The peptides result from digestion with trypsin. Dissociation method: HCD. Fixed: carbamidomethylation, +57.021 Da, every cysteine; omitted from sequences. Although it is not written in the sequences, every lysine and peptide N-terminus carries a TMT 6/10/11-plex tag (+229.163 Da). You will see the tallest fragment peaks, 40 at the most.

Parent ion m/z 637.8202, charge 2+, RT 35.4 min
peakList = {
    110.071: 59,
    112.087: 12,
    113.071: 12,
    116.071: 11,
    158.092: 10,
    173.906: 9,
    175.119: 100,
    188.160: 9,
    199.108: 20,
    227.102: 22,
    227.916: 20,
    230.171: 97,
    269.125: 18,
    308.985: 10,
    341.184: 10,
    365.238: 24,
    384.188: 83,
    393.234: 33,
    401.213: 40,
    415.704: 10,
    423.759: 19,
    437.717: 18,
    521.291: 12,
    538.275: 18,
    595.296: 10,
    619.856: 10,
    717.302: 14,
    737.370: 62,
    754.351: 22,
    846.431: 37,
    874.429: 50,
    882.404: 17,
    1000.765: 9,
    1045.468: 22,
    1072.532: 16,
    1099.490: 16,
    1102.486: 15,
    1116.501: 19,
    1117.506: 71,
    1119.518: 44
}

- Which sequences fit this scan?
  #1 YQDTHPER - 0.98

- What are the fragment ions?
  110.071 (immonium H), 112.087 (immonium R-NH3), 158.092 (y1-NH3), 175.119 (y1), 199.108 (int. PE-CO), 227.102 (int. PE), 230.171 (tag ion), 365.238 (a1), 384.188 (y3-NH3), 393.234 (b1), 401.213 (y3), 437.717 (b5²⁺), 521.291 (b2), 538.275 (y4), 737.370 (b4), 754.351 (y6), 846.431 (a5), 874.429 (b5), 882.404 (y7)

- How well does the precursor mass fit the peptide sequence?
  Error +0.3 ppm vs. calculated m/z 637.8200.

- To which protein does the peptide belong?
  Mannose-1-phosphate guanylyltransferase regulatory subunit alpha (GMPPA, Q96IJ6), residues 265 to 272.

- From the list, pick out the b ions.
  b1, b2, b4 and b5.

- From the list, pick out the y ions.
  y1, y3, y4, y6 and y7.